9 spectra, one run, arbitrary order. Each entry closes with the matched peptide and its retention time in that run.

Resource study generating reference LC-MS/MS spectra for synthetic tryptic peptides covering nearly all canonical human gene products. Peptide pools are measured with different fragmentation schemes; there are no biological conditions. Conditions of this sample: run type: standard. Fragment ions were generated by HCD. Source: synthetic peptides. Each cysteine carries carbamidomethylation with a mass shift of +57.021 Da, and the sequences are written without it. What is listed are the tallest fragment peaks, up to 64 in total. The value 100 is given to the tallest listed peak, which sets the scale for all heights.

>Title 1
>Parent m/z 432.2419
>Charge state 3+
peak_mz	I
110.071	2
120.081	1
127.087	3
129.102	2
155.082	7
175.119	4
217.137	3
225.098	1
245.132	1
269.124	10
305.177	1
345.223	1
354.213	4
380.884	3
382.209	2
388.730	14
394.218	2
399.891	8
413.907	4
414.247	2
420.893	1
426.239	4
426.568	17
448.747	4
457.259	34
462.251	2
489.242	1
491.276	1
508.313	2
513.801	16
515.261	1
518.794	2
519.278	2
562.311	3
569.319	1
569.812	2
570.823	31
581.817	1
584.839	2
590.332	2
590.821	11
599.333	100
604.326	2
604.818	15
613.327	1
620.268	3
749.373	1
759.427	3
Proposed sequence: PGNLHGAFRGLR
Est. probability: 99%
Labelled peaks: imm H (110.071) | imm F (120.081) | a2 (127.087) | b2 (155.082) | y1 (175.119) | b3 (269.124) | y3 (345.223) | a4 (354.213) | y10 3+ (380.884) | b4 (382.209) | y7 2+ (388.730) | y11 3+ (399.891) | parent-H2O 3+ (426.239) | parent-NH3 3+ (426.568) | y8-NH3 2+ (448.747) | y8 2+ (457.259) | y9 2+ (513.801) | y10-NH3 2+ (562.311) | y10 2+ (570.823) | y11-NH3 2+ (590.821) | y11 2+ (599.333) | y7-NH3 (759.427)
Retention time: 22.7 min

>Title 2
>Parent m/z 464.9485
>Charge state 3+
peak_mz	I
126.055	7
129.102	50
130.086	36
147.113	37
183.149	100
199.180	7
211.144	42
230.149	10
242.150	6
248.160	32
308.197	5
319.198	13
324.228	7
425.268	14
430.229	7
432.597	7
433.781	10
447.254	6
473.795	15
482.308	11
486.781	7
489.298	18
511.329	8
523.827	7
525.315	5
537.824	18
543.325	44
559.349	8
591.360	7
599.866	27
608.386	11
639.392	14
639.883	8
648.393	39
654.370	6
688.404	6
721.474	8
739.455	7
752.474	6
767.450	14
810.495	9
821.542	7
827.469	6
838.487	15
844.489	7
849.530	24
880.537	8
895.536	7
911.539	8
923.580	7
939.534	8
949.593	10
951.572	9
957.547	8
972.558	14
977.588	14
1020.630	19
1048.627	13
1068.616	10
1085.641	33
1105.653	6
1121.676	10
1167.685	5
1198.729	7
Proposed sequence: PPILQRLQQATK
Est. probability: 99%
Labelled peaks: y1-H2O (129.102) | y1-NH3 (130.086) | y1 (147.113) | internal PI-CO (183.149) | internal PI (211.144) | y2-H2O (230.149) | internal LQ (242.150) | y2 (248.160) | b3 (308.197) | y3 (319.198) | internal PIL (324.228) | y4-NH3 (430.229) | y11 3+ (432.597) | y4 (447.254) | b8 2+ (473.795) | y8 2+ (486.781) | b9 2+ (537.824) | y9 2+ (543.325) | y10 2+ (599.866) | internal PILQR (608.386) | y11-H2O 2+ (639.392) | y11-NH3 2+ (639.883) | y11 2+ (648.393) | y6 (688.404) | internal PILQRL (721.474) | y7-NH3 (827.469) | y8 (972.558) | y9-NH3 (1068.616) | y9 (1085.641) | y10 (1198.729)
Retention time: 31.5 min

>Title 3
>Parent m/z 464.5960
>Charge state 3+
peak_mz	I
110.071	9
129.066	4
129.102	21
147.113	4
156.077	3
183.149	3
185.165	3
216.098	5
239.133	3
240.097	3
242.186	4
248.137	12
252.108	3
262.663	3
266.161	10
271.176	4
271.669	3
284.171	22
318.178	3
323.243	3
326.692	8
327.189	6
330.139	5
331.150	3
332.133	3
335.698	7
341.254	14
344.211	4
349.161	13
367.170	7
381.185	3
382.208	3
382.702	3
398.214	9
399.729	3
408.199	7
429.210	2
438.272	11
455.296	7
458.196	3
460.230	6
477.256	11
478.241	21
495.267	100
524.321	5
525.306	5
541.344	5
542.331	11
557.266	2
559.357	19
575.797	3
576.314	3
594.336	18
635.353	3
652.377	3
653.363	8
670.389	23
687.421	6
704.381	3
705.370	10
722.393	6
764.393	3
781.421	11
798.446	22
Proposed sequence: KLVNSQQVPNHK
Est. probability: 99%
Labelled peaks: imm H (110.071) | y1-H2O (129.102) | y1 (147.113) | internal SQ (216.098) | b2 (242.186) | y4 2+ (248.137) | internal NH (252.108) | b5-H2O 2+ (262.663) | y2-H2O (266.161) | b5 2+ (271.669) | y2 (284.171) | b3-H2O (323.243) | b6-H2O 2+ (326.692) | internal NSQ (330.139) | b6 2+ (335.698) | b3 (341.254) | internal PNH (349.161) | y3-NH3 (381.185) | y3 (398.214) | b7 2+ (399.729) | internal VNSQ (429.210) | b4-NH3 (438.272) | b4 (455.296) | internal NSQQ (458.196) | y4-H2O (477.256) | y4-NH3 (478.241) | y4 (495.267) | b5-H2O (524.321) | b5-NH3 (525.306) | b5 (542.331) | y10 2+ (575.797) | y5 (594.336) | b6-H2O (652.377) | b6-NH3 (653.363) | b6 (670.389) | y6-NH3 (705.370) | y6 (722.393) | b7-NH3 (781.421) | b7 (798.446)
Retention time: 12.6 min

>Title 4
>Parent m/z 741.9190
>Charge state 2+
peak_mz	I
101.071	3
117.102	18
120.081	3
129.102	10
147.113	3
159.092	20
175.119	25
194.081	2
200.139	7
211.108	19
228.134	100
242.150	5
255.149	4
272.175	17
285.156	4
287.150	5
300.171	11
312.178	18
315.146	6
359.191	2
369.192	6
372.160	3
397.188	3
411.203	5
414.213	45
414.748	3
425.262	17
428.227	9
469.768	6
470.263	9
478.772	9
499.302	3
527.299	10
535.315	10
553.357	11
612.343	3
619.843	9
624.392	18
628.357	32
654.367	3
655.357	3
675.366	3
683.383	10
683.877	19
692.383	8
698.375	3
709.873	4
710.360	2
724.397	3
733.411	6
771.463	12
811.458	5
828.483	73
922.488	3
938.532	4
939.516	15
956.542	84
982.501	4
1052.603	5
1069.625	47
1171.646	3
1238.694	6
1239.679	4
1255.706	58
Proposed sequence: VQWLQGFAKLHR
Est. probability: 99%
Labelled peaks: imm Q (101.071) | imm F (120.081) | imm W (159.092) | y1 (175.119) | a2 (200.139) | b2-NH3 (211.108) | b2 (228.134) | internal LQ (242.150) | internal WL-CO (272.175) | internal QW-CO (287.150) | internal WL (300.171) | y2 (312.178) | internal QW (315.146) | b3-NH3 (397.188) | b3 (414.213) | y7 2+ (414.748) | y3 (425.262) | internal QWL (428.227) | y8-NH3 2+ (470.263) | y8 2+ (478.772) | a4 (499.302) | b4 (527.299) | y9 2+ (535.315) | y4 (553.357) | y10-NH3 2+ (619.843) | y5 (624.392) | y10 2+ (628.357) | b5 (655.357) | y11-NH3 2+ (683.877) | y11 2+ (692.383) | parent-NH3 2+ (733.411) | y6 (771.463) | y7-NH3 (811.458) | y7 (828.483) | y8-NH3 (939.516) | y8 (956.542) | y9-NH3 (1052.603) | y9 (1069.625) | y10 (1255.706)
Retention time: 37.7 min

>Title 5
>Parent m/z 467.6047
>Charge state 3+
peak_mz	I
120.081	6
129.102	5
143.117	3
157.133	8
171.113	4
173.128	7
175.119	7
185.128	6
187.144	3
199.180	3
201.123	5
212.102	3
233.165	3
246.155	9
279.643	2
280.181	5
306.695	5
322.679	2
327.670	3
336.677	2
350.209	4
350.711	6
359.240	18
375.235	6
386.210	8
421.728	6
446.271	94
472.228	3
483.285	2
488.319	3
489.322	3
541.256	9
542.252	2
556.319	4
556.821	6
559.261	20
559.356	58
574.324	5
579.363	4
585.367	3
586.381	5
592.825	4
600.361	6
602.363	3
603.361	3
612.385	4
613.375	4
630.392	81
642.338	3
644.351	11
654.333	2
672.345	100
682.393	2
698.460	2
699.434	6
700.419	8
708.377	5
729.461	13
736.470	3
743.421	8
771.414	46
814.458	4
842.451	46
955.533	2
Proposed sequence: RWESLVALSLAR
Est. probability: 99%
Labelled peaks: internal VA-CO (143.117) | internal AL-CO (157.133) | internal VA (171.113) | internal SL-CO (173.128) | y1 (175.119) | internal AL (185.128) | internal SL (201.123) | y2 (246.155) | y5 2+ (280.181) | y6-H2O 2+ (306.695) | b5-H2O 2+ (327.670) | b5 2+ (336.677) | y3 (359.240) | b6 2+ (386.210) | b7 2+ (421.728) | y4 (446.271) | b3 (472.228) | b4-H2O (541.256) | b4 (559.261) | y5 (559.356) | y6-H2O (612.385) | y6 (630.392) | a5 (644.351) | b5-H2O (654.333) | b5 (672.345) | y7 (729.461) | a6 (743.421) | b6 (771.414) | a7 (814.458) | b7 (842.451) | b8 (955.533)
Retention time: 44.7 min

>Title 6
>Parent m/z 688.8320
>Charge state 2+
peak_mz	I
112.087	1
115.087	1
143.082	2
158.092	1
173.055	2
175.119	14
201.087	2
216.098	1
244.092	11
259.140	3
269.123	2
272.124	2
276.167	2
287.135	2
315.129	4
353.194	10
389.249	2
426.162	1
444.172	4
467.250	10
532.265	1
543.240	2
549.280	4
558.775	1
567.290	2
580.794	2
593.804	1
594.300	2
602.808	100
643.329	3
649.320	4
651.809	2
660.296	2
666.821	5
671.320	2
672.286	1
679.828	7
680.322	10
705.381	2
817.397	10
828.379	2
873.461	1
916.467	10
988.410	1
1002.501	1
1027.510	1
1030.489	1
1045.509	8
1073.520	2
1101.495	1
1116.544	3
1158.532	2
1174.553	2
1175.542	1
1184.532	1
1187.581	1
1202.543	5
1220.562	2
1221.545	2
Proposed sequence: GDAAEVERCLTR
Est. probability: 99%
Labelled peaks: imm R-NH3 (112.087) | internal AA-CO (115.087) | internal AA (143.082) | y1-NH3 (158.092) | b2 (173.055) | y1 (175.119) | internal AE (201.087) | a3 (216.098) | b3 (244.092) | y2-NH3 (259.140) | internal AAE (272.124) | y2 (276.167) | a4 (287.135) | b4 (315.129) | y3 (389.249) | b5-H2O (426.162) | b5 (444.172) | y7 2+ (467.250) | b6 (543.240) | y4 (549.280) | y9-NH3 2+ (558.775) | y9 2+ (567.290) | y10-H2O 2+ (593.804) | y10-NH3 2+ (594.300) | y10 2+ (602.808) | y11-NH3 2+ (651.809) | b7 (672.286) | parent-H2O 2+ (679.828) | parent-NH3 2+ (680.322) | y5 (705.381) | y6-NH3 (817.397) | b8 (828.379) | y7-NH3 (916.467) | b9 (988.410) | y8-NH3 (1045.509) | b10 (1101.495) | y9-NH3 (1116.544) | a11 (1174.553) | b11-H2O (1184.532) | y10-NH3 (1187.581) | b11 (1202.543)
Retention time: 24.8 min

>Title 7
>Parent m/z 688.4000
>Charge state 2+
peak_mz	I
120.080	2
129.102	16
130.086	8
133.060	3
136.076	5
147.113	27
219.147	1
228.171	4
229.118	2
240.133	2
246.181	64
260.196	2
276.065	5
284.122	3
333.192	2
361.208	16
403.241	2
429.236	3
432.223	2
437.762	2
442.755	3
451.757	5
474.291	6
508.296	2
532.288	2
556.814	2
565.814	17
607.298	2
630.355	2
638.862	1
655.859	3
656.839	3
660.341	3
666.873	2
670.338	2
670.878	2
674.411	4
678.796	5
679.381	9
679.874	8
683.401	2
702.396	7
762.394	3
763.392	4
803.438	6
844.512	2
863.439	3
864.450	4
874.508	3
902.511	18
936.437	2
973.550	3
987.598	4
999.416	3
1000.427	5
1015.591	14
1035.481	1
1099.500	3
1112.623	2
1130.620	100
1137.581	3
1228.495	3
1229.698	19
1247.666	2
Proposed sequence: VFREGITVIDVK
Est. probability: 99%
Labelled peaks: imm F (120.080) | y1-H2O (129.102) | y1-NH3 (130.086) | y1 (147.113) | a2 (219.147) | y2-H2O (228.171) | internal ID (229.118) | y2 (246.181) | y3 (361.208) | b3 (403.241) | internal TVID (429.236) | b8-H2O 2+ (442.755) | b8 2+ (451.757) | y4 (474.291) | b9 2+ (508.296) | b4 (532.288) | b10-H2O 2+ (556.814) | b10 2+ (565.814) | y11-NH3 2+ (630.355) | y11 2+ (638.862) | y6 (674.411) | b6 (702.396) | b7 (803.438) | y8 (844.512) | a8 (874.508) | b8 (902.511) | y9 (973.550) | a9 (987.598) | b9 (1015.591) | b10-H2O (1112.623) | b10 (1130.620) | b11 (1229.698)
Retention time: 35.4 min

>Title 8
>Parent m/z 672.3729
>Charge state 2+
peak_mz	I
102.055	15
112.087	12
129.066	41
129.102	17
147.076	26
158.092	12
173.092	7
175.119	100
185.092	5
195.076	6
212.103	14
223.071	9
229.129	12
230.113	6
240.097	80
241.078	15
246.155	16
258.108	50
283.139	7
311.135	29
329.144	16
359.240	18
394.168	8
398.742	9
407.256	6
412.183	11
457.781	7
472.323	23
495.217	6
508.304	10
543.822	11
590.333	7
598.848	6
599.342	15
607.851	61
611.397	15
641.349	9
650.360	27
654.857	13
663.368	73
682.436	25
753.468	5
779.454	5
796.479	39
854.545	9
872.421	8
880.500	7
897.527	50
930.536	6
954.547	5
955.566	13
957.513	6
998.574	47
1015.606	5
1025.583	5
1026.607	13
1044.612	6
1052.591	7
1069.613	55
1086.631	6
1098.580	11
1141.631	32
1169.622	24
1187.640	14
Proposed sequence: EQATTNARILAR
Est. probability: 99%
Labelled peaks: a1 (102.055) | imm R-NH3 (112.087) | y1-NH3 (158.092) | internal AT (173.092) | y1 (175.119) | y2-NH3 (229.129) | a2 (230.113) | b2-H2O (240.097) | b2-NH3 (241.078) | y2 (246.155) | b2 (258.108) | b3-H2O (311.135) | b3 (329.144) | y3 (359.240) | y7-NH3 2+ (398.742) | y7 2+ (407.256) | b4-H2O (412.183) | y8 2+ (457.781) | y4 (472.323) | y9 2+ (508.304) | y10 2+ (543.822) | y11-H2O 2+ (598.848) | y11-NH3 2+ (599.342) | y11 2+ (607.851) | y5-NH3 (611.397) | parent-H2O 2+ (663.368) | y6-NH3 (682.436) | y7-NH3 (796.479) | b8 (872.421) | y8-NH3 (897.527) | y9-NH3 (998.574) | y9 (1015.606) | y10-NH3 (1069.613) | y10 (1086.631) | b10 (1098.580) | a11 (1141.631) | b11 (1169.622)
Retention time: 20.1 min

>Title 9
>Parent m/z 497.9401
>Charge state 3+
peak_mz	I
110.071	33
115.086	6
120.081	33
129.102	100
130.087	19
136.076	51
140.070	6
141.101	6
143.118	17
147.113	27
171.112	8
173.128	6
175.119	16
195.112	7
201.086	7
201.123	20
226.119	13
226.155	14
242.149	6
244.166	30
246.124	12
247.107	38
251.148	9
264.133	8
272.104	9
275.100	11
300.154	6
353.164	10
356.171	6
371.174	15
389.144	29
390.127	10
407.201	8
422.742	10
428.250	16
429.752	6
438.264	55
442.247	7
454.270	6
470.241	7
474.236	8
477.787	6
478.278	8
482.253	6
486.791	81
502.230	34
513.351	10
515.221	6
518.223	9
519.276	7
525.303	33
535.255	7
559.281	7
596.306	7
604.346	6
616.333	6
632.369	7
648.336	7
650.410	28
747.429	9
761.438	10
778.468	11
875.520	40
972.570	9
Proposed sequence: QYDIPPQHRLPK
Est. probability: 99%
Labelled peaks: imm H (110.071) | y1-H2O (129.102) | y1-NH3 (130.087) | imm Y (136.076) | y1 (147.113) | internal PP (195.112) | internal PQ (226.119) | y2-H2O (226.155) | y2 (244.166) | a2 (264.133) | b2-NH3 (275.100) | b3-H2O (389.144) | b3-NH3 (390.127) | y7-NH3 2+ (429.752) | y7 2+ (438.264) | y8-NH3 2+ (478.278) | y8 2+ (486.791) | b4-H2O (502.230) | y4 (513.351) | internal PQHR (519.276) | b9-H2O 2+ (559.281) | internal PPQHR (616.333) | y5 (650.410) | y6-NH3 (761.438) | y6 (778.468) | y7 (875.520) | y8 (972.570)
Retention time: 21.9 min